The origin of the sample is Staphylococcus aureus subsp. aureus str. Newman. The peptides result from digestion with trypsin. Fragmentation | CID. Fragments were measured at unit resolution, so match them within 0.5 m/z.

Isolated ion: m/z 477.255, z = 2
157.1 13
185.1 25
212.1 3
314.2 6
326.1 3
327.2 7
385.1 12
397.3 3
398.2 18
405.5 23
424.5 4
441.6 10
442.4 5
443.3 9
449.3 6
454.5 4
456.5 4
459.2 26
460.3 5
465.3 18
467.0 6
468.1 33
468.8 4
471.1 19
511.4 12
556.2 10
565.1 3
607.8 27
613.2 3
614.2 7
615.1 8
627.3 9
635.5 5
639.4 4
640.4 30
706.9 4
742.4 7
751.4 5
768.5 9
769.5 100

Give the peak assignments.
212.1 y2, 327.2 y3, 398.2 y4, 511.4 y5, 640.4 y6, 769.5 y7, 385.1 y7²⁺, 185.1 b2, 314.2 b3, 443.3 b4, 556.2 b5, 627.3 b6, 742.4 b7, 751.4 y7-H2O, 157.1 a2, 468.1 prec-H2O²⁺

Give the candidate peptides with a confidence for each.
ALEEIADGK(+8.01)
Reliability: 0.99